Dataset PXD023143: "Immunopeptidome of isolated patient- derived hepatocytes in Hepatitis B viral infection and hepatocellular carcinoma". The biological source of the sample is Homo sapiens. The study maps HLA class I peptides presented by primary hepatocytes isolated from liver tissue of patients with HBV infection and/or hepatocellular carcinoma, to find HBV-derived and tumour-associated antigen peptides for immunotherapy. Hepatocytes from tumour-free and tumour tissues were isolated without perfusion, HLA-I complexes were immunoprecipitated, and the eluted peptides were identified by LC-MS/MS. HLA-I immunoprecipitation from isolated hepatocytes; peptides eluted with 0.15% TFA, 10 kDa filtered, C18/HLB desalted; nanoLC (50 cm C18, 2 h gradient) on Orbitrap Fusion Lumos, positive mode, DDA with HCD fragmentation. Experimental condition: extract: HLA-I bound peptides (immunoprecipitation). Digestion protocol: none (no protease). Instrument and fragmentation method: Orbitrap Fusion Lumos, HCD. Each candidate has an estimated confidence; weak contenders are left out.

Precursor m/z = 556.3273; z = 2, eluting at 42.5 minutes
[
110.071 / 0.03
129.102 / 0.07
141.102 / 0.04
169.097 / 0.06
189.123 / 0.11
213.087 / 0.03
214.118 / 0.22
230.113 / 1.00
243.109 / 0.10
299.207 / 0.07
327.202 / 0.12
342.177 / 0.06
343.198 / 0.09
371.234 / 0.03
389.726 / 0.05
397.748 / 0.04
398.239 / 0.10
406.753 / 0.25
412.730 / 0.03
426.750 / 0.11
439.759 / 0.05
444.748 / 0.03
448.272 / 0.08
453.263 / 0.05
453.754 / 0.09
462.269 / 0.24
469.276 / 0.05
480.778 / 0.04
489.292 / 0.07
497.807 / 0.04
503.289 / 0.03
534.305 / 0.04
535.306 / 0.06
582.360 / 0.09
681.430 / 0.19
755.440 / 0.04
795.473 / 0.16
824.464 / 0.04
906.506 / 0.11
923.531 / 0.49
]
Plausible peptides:
#1 APTKALVNQVA, 0.99
Mods: none; Monoisotopic mass: 1110.6397 Da; Share of listed intensity explained: 51%; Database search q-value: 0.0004; Measured neutral mass: 1110.640 Da; Order not shown by the fragments: A1-P2, T3-K4, V10-A11
Fragment ions: a2 141.102, b2 169.097, y2 189.123, int VN 214.118, int NQ 243.109, int PTK 327.202, int VNQ 342.177, b8-17^2 389.726, b4 398.239, b9-18^2 453.263, b9-17^2 453.754, b9^2 462.269, b5 469.276, b10-17^2 503.289, b6 582.360, b7 681.430, b8 795.473, b9-17 906.506, b9 923.531